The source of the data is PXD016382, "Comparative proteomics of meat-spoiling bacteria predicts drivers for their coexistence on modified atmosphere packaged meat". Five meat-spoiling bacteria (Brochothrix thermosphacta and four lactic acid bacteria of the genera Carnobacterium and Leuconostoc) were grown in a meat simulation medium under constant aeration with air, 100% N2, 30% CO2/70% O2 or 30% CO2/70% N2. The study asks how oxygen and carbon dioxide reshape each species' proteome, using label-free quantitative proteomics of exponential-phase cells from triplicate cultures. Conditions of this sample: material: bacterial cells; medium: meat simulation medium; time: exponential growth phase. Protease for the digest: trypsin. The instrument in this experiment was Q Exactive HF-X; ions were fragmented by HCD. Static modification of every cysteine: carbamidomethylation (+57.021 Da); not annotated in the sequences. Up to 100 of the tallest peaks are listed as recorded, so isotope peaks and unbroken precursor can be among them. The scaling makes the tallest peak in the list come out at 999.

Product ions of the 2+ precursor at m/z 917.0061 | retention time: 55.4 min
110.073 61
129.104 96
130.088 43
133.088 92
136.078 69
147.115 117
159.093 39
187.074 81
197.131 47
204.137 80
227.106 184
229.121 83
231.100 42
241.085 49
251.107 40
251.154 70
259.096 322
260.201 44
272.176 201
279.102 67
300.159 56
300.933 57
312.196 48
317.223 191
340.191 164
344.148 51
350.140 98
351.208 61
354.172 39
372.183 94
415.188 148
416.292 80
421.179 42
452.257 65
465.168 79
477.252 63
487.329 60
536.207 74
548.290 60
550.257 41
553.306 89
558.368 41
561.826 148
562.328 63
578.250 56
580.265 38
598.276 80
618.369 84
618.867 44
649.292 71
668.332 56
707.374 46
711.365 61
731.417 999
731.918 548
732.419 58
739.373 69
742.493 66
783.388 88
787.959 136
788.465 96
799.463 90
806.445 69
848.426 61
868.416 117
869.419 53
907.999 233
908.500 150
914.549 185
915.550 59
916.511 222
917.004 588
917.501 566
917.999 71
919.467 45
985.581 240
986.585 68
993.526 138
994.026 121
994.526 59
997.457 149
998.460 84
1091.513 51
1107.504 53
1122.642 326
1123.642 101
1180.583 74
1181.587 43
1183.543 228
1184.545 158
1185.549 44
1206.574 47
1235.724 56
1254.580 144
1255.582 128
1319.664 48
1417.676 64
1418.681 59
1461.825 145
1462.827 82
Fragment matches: 147.115 (y1 +K); 260.201 (y2 +L); 317.223 (y3 +G); 416.292 (y4 +V); 487.329 (y5 +A); 558.368 (y6 +A); 742.493 (y8 +IA); 914.549 (y10 +GD); 985.581 (y11 +A); 1122.642 (y12 +H); 561.826 (y12++); 1235.724 (y13 +I); 618.369 (y13++); 1461.825 (y15 +PE); 731.417 (y15++); 787.959 (y16++ +I); 259.096 (b2 +EE); 372.183 (b3 +I); 598.276 (b5 +PE); 711.365 (b6 +I); 848.426 (b7 +H); 919.467 (b8 +A); 1091.513 (b10 +GD); 129.104 (y1-H2O); 130.088 (y1-NH3); 553.306 (y12-NH3++); 241.085 (b2-H2O); 354.172 (b3-H2O); 580.265 (b5-H2O); 231.100 (a2); 907.999 (prec-H2O++); 917.004 (prec++); 227.106 (internal PE); 229.121 (internal DI); 251.154 (internal IH); 340.191 (internal EIP); 477.252 (internal PEIH); 548.290 (internal PEIHA); 110.073 (imm H); 562.328 (y12++ 13C); 618.867 (y13++ 13C); 731.918 (y15++ 13C); 732.419 (y15++ 13C2); 788.465 (y16++ 13C); 908.500 (prec-H2O++ 13C); 915.550 (y10 13C); 917.501 (prec++ 13C); 917.999 (prec++ 13C2); 986.585 (y11 13C); 1123.642 (y12 13C); 1462.827 (y15 13C)
Peptide matches: {"EEIPEIHAGDIAAAVGLK": "99%"}
Modified residues: none
Theoretical neutral mass: 1831.9680 Da
Error: +16.2 ppm
Intensity explained: 64%
Bond coverage: 13 of 17
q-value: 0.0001
Residues whose order the peaks leave open: P4-E5, G9-D10, I11-A12
Probable co-eluting peptide: ADIDYAWEEADTTFGK/2 at m/z 916.42, with 187.074 (b2); 204.137 (y2); 300.159 (b3); 351.208 (y3); 415.188 (b4); 452.257 (y4); 578.250 (b5); 649.292 (b6); 668.332 (y6); 739.373 (y7); 868.416 (y8); 997.457 (y9); 1183.543 (y10); 1254.580 (y11)